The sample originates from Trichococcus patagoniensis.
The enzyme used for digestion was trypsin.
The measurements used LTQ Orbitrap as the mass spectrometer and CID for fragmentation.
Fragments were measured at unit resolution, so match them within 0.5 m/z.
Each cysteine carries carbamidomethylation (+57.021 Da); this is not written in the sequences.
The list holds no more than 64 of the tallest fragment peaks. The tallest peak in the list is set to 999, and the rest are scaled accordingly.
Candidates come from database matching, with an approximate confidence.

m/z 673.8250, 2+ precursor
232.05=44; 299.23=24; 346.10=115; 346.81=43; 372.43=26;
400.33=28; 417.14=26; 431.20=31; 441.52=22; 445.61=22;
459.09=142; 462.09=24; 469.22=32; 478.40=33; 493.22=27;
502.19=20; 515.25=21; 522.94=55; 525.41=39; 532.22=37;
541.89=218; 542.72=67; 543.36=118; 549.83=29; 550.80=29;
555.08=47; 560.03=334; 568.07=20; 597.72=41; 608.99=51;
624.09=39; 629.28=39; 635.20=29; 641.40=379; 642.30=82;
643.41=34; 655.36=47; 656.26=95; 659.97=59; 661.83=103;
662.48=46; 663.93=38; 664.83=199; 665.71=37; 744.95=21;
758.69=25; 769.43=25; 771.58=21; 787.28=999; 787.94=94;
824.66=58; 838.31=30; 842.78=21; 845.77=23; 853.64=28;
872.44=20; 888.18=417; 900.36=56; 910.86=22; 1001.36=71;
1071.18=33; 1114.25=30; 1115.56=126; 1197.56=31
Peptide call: CANLTPSQQAEK [99%]
Formula: C54H91N17O21S
Theoretical neutral mass: 1345.6296 Da
Mass error: +4.3 ppm
Backbone bonds with an ion: 5 of 11
Stretches of unproven order: C1-A2, P6-Q8, Q9-K12
Peak identities:
232.05 → b_2
346.10 → b_3
431.20 → a_4
459.09 → b_4
532.22 → a_5
543.36 → b_5-NH3
560.03 → b_5
664.83 → precursor-H2O++
769.43 → y_7-H2O
787.28 → y_7
872.44 → b_8
888.18 → y_8
1001.36 → y_9
1115.56 → y_10